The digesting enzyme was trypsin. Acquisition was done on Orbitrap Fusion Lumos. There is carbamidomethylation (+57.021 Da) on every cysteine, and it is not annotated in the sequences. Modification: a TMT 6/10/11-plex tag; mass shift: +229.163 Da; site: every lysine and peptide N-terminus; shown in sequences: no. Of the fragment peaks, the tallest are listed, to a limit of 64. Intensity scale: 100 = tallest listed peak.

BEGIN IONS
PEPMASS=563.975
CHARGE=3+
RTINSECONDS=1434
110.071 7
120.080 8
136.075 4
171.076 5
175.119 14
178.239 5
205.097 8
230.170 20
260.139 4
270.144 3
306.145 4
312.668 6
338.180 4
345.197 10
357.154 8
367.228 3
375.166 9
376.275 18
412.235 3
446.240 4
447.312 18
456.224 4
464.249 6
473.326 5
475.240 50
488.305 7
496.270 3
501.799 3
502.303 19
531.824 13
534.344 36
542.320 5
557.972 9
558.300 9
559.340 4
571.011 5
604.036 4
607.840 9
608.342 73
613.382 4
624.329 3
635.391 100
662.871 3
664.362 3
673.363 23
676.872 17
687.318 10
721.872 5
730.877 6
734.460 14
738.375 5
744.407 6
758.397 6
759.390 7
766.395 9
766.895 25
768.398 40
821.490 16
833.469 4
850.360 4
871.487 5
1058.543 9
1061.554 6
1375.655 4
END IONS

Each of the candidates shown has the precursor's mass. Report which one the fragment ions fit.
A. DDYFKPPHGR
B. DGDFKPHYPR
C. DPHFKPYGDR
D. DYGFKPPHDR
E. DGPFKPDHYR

E fits best. Matching b and y ions: 4 for A, 4 for B, 5 for C, 4 for D and 10 for E.

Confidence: 0.95
Marked peaks:
608.342 → b7(2+)
475.240 → y3
673.363 → y9(2+)
230.170 → cleaved tag
502.303 → b5(2+)
676.872 → b8(2+)
175.119 → y1
345.197 → b1
687.318 → y5
557.972 → prec-H2O(3+)
558.300 → prec-NH3(3+)
120.080 → imm. F
110.071 → imm. H
758.397 → b9(2+)
542.320 → b6-NH3(2+)
338.180 → y2
136.075 → imm. Y
664.362 → y9-H2O(2+)